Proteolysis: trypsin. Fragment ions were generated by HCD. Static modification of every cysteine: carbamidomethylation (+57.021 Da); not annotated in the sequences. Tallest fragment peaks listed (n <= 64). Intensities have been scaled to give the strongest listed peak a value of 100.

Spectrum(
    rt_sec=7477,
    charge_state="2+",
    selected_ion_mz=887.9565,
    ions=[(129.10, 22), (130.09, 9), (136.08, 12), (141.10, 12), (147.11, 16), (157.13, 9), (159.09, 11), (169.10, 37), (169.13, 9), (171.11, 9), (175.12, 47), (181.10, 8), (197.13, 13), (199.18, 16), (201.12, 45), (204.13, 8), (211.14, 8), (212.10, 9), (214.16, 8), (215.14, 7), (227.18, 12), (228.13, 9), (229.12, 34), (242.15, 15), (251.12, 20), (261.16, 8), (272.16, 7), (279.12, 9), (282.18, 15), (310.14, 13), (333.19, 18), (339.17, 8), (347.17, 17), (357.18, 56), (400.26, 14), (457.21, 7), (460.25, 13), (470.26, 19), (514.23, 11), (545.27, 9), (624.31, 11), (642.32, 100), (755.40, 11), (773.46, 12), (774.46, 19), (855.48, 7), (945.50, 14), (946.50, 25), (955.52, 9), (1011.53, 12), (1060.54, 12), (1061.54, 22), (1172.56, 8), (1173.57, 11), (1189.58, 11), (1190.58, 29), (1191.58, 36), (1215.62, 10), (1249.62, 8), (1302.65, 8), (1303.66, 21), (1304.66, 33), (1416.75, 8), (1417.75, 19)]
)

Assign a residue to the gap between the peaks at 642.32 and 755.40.
Gap of 113.08 observed, consistent with residue mass 113.08 for leucine or isoleucine (L/I).

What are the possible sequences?
MFPALGFGAQLPPDWK, probability 99%

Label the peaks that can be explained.
129.10,y1-H2O
130.09,y1-NH3
147.11,y1
159.09,imm(W)
242.15,internal ALG
251.12,a2
279.12,b2
282.18,internal PAL
310.14,internal PPD
333.19,y2
545.27,y4
624.31,y5-H2O
642.32,y5
755.40,y6
1011.53,y9
1215.62,y11